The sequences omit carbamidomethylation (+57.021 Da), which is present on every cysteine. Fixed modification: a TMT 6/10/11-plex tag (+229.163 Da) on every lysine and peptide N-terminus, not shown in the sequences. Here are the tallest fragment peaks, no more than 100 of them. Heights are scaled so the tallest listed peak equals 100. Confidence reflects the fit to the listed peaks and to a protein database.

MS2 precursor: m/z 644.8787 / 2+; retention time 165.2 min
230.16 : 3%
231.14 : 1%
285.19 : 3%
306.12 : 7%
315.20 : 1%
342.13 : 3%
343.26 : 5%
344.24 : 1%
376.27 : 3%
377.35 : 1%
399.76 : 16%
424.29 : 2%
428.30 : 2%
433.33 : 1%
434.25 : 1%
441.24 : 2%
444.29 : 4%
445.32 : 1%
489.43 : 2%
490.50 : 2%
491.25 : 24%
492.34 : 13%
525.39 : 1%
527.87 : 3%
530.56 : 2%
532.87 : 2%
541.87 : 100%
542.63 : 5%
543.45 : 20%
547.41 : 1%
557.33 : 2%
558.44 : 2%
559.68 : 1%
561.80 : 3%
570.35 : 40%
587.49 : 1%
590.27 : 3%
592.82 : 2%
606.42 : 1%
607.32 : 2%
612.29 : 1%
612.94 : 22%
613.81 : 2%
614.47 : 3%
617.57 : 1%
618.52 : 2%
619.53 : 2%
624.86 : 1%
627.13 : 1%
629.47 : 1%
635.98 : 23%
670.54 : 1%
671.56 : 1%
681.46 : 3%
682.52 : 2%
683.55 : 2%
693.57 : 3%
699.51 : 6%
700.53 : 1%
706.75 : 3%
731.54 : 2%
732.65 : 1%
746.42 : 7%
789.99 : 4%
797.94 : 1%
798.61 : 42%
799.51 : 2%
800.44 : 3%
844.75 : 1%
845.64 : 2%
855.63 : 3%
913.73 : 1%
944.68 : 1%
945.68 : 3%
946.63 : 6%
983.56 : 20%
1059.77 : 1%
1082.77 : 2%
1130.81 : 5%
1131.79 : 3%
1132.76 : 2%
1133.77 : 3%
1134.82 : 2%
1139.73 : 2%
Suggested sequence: ITVVGVGQVGM (prob. 0.99)
PTMs: only the fixed ones | Theoretical neutral mass: 1287.7423 Da | Error: +0.4 ppm | Bond coverage: 7 of 10 | Neutral mass: 1287.743 Da | Specificity: one end was not made by the enzyme | Stretches of unproven order: V4-G5, V9-M11
Identified fragments:
* 306.12 = y3
* 343.26 = b1
* 444.29 = b2
* 445.32 = b2 M+1
* 491.25 = y5
* 543.45 = b3
* 590.27 = y6
* 614.47 = a4
* 635.98 = precursor-H2O 2+
* 681.46 = b5-H2O
* 699.51 = b5
* 700.53 = b5 M+1
* 746.42 = y8
* 798.61 = b6
* 799.51 = b6 M+1
* 855.63 = b7
* 946.63 = y10
* 983.56 = b8

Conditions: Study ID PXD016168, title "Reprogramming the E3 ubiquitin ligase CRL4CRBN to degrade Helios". The sample under study is from Homo sapiens. The sample: run type: fraction series; strain: Jurkat; material: cells; health: T-cell acute lymphoblastic leukemia cell line; time: 4 hours; tmt channels: vehicle (DMSO) x3, ALV1 1 µM, ALV2 1 µM; fraction: 8. enzyme=trypsin. Fragmentation was carried out by CID, with Orbitrap Fusion Lumos as the instrument. Fragment masses are of low resolution, good to about 0.5 m/z.